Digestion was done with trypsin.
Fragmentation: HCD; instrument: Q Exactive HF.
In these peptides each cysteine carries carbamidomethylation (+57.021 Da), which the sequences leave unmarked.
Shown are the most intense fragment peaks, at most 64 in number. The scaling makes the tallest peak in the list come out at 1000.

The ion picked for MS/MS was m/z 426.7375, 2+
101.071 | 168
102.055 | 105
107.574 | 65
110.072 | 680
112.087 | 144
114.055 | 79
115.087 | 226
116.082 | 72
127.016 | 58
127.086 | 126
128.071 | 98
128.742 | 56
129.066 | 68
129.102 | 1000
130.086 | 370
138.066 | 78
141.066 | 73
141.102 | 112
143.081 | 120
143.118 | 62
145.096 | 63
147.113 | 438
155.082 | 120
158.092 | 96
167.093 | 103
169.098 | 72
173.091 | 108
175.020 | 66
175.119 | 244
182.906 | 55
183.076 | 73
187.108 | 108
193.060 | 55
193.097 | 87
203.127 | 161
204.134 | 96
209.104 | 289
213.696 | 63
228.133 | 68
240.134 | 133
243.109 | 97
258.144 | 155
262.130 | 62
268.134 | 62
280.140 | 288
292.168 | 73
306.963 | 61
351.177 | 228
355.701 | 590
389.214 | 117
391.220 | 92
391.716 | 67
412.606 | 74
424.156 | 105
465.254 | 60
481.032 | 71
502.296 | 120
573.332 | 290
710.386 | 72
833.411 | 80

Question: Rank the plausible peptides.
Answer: AAHAINQK
How sure: very high, 99%

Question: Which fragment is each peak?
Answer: y1-H2O = 129.102, immonium H = 110.072, y6 2+ = 355.701, y1 = 147.113, y1-NH3 = 130.086, y5 = 573.332, int AH = 209.104, b3 = 280.140, b4 = 351.177, a2 = 115.087, immonium Q = 101.071, y2-NH3 = 258.144, b2 = 143.081, y4 = 502.296, y3 = 389.214, int NQ = 243.109, y7 2+ = 391.220, y6 = 710.386, int IN = 228.133, b3-H2O = 262.130

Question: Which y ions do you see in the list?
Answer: y1, y3, y4, y5, y6 and y7.

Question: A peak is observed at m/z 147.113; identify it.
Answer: The identity of the m/z 147.113 peak is y1: the last residue (K), charge 1+.